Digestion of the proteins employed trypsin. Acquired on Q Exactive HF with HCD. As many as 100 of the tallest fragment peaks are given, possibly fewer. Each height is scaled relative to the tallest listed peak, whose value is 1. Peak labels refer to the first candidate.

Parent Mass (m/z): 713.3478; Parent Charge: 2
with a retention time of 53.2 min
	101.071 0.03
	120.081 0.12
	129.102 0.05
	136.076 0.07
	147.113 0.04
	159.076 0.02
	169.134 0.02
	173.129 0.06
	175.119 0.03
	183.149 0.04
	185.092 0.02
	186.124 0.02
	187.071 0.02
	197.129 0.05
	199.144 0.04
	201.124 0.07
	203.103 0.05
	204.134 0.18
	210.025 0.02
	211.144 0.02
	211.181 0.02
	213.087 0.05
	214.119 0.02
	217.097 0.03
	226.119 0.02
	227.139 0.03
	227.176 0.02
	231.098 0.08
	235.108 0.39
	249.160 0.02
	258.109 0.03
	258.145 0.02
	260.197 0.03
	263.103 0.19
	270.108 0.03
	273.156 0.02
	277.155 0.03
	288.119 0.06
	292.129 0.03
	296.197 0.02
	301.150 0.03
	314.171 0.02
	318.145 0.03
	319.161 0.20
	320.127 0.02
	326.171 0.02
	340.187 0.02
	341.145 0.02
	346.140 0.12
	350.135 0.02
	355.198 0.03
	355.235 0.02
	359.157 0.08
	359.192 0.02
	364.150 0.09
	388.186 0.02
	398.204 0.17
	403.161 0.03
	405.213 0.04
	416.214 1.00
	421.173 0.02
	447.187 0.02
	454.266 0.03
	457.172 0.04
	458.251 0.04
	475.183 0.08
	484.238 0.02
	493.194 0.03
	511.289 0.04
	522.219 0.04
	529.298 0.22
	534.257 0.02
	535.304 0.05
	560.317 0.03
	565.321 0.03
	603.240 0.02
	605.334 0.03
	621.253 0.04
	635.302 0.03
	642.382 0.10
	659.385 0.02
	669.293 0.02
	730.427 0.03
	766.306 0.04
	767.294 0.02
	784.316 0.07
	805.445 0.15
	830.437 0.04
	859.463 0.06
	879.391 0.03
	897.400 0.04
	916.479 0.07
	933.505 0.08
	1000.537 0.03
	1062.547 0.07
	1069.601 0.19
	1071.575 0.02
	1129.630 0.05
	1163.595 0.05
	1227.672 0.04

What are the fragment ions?
147.113 (y1); 204.134 (y2); 319.161 (y3); 416.214 (y4); 529.298 (y5); 642.382 (y6); 805.445 (y7); 933.505 (y8); 1062.547 (y9); 1163.595 (y10); 263.103 (b2); 364.150 (b3); 493.194 (b4); 621.253 (b5); 784.316 (b6); 897.400 (b7); 129.102 (y1-H2O); 186.124 (y2-H2O); 301.150 (y3-H2O); 398.204 (y4-H2O); 916.479 (y8-NH3); 346.140 (b3-H2O); 475.183 (b4-H2O); 603.240 (b5-H2O); 766.306 (b6-H2O); 767.294 (b6-NH3); 879.391 (b7-H2O); 235.108 (a2); 183.149 (int LP-CO); 185.092 (int PN[Deamidated]-CO); 203.103 (int TE-CO); 211.144 (int LP); 213.087 (int PN[Deamidated]); 227.176 (int IL); 231.098 (int TE); 249.160 (int YI-CO); 258.109 (int EQ); 270.108 (int PN[Deamidated]G); 277.155 (int YI); 292.129 (int QY); 326.171 (int LPN[Deamidated]); 341.145 (int TEQ-H2O); 359.157 (int TEQ); 403.161 (int EQY-H2O); 405.213 (int QYI); 421.173 (int EQY); 522.219 (int TEQY); 534.257 (int EQYI); 101.071 (immonium Q); 120.081 (immonium F); 136.076 (immonium Y)

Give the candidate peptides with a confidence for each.
N[Deamidated]FTEQYILPN[Deamidated]GK
Reliability: 0.99

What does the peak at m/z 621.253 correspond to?
What appears at m/z 621.253 is b5, namely the first 5 residues (NFTEQ), charge 1+.

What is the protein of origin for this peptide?
Adenosylhomocysteinase (ahcY, P74008), residues 324 to 335.

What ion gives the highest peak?
You are looking at y4 at m/z 416.214, which corresponds to the last 4 residues (PNGK), charge 1+.

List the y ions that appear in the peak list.
y1, y2, y3, y4, y5, y6, y7, y8, y9 and y10.